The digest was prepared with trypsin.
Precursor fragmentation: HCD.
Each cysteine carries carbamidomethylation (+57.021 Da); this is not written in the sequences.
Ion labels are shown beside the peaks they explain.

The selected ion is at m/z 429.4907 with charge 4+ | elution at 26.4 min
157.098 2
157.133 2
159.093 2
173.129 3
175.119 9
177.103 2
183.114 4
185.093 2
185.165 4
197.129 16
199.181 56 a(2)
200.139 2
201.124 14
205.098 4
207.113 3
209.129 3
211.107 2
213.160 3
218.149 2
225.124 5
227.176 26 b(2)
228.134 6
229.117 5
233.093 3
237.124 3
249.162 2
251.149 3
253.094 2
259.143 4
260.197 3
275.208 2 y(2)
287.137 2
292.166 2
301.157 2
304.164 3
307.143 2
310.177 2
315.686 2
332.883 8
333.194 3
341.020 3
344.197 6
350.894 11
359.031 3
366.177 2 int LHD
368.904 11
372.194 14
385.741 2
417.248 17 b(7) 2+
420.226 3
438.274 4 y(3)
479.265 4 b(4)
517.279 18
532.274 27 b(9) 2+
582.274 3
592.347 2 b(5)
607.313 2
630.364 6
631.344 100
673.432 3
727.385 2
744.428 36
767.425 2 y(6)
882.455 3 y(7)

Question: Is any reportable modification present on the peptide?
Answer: Negative.

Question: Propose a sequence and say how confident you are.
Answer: ILHDIQLDDTIYKK
How sure: 99%

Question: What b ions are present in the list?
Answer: b2, b4, b5, b7 and b9.